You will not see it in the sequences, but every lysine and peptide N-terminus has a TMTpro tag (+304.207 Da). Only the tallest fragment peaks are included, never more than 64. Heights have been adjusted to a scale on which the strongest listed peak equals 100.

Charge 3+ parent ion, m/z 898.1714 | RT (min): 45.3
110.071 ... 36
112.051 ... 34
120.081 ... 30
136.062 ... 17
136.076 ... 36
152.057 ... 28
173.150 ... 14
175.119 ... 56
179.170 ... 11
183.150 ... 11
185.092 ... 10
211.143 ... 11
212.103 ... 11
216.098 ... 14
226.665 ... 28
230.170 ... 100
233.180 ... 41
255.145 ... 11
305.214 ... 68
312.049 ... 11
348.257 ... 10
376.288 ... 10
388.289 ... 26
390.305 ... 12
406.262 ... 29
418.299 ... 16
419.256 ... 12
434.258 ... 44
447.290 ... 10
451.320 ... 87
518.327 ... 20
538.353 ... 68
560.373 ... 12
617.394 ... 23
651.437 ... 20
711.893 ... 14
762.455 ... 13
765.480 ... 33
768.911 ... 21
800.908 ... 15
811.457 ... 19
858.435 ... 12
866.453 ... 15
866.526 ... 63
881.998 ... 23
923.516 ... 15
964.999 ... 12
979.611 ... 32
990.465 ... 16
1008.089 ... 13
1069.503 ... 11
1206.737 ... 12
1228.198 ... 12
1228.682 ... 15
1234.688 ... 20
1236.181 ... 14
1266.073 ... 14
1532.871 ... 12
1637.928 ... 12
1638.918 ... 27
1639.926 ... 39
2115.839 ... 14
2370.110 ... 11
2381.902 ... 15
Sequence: EM[Oxidation]TNEEKNIITNLSK
P(correct): 99%
Modifications: oxidation on M2; Molecular formula: C97[13C]21H201N23[15N]6O38S; Monoisotopic mass: 2691.4935 Da; Intensity explained: 32%; Cleavages seen: 9 of 14; Protein match: DNA topoisomerase 1 (TOP1, P11387); Position in protein: 285-299; Taxon: Homo sapiens
Explained peaks:
305.21 cleaved tag
406.26 a1+
434.26 b1+
451.32 y1+
538.35 y2+
651.44 y3+
765.48 y4+
800.91 b8++
866.53 y5+
979.61 y6+
990.47 b6-CH4SO+
1206.74 y8+

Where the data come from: Sample source (organism): Homo sapiens. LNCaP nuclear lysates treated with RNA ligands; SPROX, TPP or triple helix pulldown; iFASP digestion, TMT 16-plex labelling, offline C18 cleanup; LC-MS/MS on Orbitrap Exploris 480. Experimental condition: strain: LNCaP; material: nuclear lysate. The enzyme used for digestion was trypsin. Acquisition: HCD on Orbitrap Exploris 480.